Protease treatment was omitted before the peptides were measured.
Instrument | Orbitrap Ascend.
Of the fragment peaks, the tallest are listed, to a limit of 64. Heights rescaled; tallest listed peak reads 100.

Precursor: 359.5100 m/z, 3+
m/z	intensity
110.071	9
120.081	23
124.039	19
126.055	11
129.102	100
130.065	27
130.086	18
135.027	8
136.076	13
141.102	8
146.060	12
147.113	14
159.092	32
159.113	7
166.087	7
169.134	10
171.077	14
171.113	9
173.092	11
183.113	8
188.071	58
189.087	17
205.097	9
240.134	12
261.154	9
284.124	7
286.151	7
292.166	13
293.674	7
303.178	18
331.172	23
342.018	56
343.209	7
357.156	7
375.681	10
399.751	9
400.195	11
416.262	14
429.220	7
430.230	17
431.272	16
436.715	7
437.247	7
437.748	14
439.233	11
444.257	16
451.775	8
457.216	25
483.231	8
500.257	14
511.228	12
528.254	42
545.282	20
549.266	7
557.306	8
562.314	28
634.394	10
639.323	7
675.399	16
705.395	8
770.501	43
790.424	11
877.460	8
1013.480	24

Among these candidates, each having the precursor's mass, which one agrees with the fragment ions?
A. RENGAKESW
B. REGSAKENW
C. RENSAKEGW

A, i.e. RENGAKESW.

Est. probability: 0.99
Identified fragments:
mz,ion
205.10,y1 +W
549.27,y4 +KES
286.15,b2 +RE
400.20,b3 +N
457.22,b4 +G
528.25,b5 +A
436.72,b8 2+ +KES
511.23,b5-NH3
639.32,b6-NH3
429.22,a4
500.26,a5
159.09,imm W